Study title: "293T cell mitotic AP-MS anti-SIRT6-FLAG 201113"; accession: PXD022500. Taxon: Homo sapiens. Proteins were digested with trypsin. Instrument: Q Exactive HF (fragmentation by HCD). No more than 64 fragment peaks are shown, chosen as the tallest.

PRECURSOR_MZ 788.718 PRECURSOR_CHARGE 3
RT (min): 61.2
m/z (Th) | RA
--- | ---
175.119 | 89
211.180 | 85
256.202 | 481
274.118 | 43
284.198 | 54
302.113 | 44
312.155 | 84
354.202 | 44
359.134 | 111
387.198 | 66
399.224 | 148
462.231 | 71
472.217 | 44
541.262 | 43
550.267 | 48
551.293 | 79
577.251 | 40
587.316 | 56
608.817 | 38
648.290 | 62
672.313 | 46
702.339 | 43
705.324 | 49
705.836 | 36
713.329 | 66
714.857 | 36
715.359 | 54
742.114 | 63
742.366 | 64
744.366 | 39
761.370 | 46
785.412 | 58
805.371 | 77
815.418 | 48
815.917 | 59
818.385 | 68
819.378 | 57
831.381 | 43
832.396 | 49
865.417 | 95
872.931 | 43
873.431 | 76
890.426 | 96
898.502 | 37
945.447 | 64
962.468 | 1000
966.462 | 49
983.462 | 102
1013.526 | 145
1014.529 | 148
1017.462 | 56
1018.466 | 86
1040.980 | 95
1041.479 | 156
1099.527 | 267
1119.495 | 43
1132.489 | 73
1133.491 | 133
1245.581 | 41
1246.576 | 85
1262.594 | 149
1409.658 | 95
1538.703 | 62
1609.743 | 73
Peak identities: 175.12 is y1 +R | 551.29 is y4 +YNV | 865.42 is y7 +GQE | 962.47 is y8 +P | 1099.53 is y9 +H | 550.27 is y9 2+ | 1262.59 is y10 +Y | 1409.66 is y11 +F | 1538.70 is y12 +E | 1609.74 is y13 +A | 805.37 is y13 2+ | 890.43 is y15 2+ +GL | 983.46 is y16 2+ +W | 1040.98 is y17 2+ +D | 284.20 is b2 +(+57.02)-LI | 399.22 is b3 +D | 945.45 is y8-NH3 | 541.26 is y9-H2O 2+ | 256.20 is a2 | 274.12 is DW-CO internal | 302.11 is DW internal | 359.13 is DWG internal | 472.22 is IDWG internal | 1041.48 is y17 2+ 13C
Peptide matches: {"(+57.02)-LIDWGLAEFYHPGQEYNVR": 0.65}